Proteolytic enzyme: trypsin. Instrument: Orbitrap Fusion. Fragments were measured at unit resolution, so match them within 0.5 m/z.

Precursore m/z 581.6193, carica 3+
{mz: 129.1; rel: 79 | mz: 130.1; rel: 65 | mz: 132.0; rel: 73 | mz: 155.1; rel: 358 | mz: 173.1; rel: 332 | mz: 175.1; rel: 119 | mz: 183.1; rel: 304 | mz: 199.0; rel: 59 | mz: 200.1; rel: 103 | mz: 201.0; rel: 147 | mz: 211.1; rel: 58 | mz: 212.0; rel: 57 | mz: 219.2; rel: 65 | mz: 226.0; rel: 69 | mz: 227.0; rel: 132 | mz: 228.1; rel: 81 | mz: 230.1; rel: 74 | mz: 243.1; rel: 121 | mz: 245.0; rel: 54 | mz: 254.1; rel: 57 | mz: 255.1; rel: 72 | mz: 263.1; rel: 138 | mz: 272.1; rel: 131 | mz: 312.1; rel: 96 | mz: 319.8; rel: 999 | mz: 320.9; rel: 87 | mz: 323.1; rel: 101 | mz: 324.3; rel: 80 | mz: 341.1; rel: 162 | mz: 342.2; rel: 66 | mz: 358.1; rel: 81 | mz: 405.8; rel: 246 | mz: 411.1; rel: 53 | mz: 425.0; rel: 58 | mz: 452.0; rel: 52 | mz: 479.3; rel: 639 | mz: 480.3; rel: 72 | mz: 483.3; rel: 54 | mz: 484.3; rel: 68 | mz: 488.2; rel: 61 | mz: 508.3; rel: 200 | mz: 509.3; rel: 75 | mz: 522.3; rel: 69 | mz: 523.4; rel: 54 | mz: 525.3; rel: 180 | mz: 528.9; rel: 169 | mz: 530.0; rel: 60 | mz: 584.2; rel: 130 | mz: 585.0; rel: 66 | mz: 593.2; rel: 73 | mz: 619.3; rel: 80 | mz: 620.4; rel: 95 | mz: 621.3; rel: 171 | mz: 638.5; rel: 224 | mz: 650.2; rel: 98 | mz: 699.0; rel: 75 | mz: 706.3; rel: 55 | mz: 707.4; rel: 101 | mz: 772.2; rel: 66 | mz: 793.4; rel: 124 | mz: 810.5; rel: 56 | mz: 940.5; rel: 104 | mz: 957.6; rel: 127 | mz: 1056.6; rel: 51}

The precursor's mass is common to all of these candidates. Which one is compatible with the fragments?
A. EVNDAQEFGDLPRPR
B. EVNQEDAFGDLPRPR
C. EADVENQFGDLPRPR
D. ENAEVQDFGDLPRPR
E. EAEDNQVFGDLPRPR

Best fit: E
Counting the matched b and y ions gives 11 for A, 10 for B, 12 for C, 11 for D and 17 for E.

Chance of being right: 99%
Peak labels: a2 at 173.1, y1 at 175.1, b2-18 at 183.1, b2 at 201.0, y2-17 at 255.1, y2 at 272.1, b3-18 at 312.1, y5^2 or y8^3 at 319.8, y7^2 at 405.8, y8^2 at 479.3, y4-17 at 508.3, y4-17+i at 509.3, y4 at 525.3, y9^2 at 528.9, y5-18 at 620.4, y5-17 at 621.3, y5 at 638.5, y11^2 at 650.2, y12^2 at 707.4, y13^2 at 772.2, y7-17 at 793.4, y7 at 810.5, y8-17 at 940.5, y8 at 957.6, y9 at 1056.6